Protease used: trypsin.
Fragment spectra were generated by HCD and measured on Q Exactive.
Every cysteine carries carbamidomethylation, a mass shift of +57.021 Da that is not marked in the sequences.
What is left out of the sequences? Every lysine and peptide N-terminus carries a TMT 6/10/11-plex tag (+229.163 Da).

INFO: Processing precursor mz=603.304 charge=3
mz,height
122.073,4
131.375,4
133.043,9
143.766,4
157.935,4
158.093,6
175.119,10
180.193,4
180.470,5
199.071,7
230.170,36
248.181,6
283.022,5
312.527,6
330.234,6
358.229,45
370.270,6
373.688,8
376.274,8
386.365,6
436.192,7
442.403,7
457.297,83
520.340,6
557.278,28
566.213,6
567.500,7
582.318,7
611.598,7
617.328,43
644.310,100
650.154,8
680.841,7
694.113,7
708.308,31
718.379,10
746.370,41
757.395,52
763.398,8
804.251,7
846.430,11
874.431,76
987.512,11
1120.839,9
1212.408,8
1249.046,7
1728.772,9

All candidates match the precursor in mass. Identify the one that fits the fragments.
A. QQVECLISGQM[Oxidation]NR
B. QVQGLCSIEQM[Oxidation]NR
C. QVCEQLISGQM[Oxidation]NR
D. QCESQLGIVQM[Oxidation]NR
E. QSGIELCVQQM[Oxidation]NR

C, peptide QVCEQLISGQM[Oxidation]NR. Count of matched b and y ions: 6 for A, 4 for B, 9 for C, 3 for D and 3 for E.

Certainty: 99%
Peak assignments: 644.310 (y6-CH4SO), 457.297 (b2), 874.431 (b5), 757.395 (y7-CH4SO), 358.229 (b1), 617.328 (b3), 746.370 (b4), 230.170 (intact tag), 708.308 (y6), 557.278 (y5-CH4SO), 987.512 (b6), 846.430 (a5), 175.119 (y1), 718.379 (a4), 133.043 (Imm-C(cam)), 436.192 (y3), 330.234 (a1), 158.093 (y1-NH3)